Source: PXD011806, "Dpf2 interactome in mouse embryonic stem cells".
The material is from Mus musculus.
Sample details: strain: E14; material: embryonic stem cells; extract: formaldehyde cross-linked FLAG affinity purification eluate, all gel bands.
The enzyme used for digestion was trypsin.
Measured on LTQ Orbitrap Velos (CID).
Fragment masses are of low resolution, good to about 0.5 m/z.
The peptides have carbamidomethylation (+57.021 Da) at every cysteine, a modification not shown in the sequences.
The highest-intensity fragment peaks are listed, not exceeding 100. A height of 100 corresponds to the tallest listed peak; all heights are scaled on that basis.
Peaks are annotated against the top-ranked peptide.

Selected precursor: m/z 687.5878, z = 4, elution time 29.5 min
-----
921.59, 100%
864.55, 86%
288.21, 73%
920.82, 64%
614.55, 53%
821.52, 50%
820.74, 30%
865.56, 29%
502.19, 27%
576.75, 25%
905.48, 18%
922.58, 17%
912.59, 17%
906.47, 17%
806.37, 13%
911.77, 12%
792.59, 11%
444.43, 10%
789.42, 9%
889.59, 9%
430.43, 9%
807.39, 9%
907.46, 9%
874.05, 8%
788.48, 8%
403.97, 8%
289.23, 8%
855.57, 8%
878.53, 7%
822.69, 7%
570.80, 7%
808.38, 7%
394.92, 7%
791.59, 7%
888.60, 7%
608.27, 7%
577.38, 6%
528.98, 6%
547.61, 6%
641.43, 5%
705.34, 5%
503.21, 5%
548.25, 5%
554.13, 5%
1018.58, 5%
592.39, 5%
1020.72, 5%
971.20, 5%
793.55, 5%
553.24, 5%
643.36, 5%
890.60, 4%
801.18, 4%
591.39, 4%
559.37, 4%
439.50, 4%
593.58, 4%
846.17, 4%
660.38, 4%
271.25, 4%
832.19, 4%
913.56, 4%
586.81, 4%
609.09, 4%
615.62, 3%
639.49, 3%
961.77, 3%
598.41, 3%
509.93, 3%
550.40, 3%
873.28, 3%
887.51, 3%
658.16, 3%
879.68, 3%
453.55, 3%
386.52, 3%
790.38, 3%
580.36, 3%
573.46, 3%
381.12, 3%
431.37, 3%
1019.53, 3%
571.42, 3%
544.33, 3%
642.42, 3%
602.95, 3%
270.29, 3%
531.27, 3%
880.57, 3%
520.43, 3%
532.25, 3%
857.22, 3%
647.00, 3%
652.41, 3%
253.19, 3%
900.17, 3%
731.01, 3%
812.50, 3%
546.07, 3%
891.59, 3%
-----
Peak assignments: 878.53 is y7+ | 821.52 is y15++ | 921.59 is y17++ +LS | 874.05 is y24+++ | 591.39 is b5+ | 806.37 is b7+ +NT | 403.97 is b7++ | 905.48 is b8+ +V | 502.19 is b4-H2O+ | 788.48 is b7-H2O+ | 789.42 is b7-NH3+ | 790.38 is b7-NH3+ isotope | 807.39 is b7+ isotope | 879.68 is y7+ isotope
ID: KDLYANTVLSGGTTMYPGIADRM[Oxidation]Q[Deamidated]K
Estimated confidence: 25%
Lower-ranked matches: KDLYANTVLSGGTTMYPGLADRM[Oxidation]Q[Deamidated]K (25%); KDLYANTVLSGGTTMYP[Oxidation]GIADRMQ[Deamidated]K (20%); KDLYANTVLSGGTTM[Oxidation]YPGIADRMQ[Deamidated]K (15%)
Neutral mass: 2746.322 Da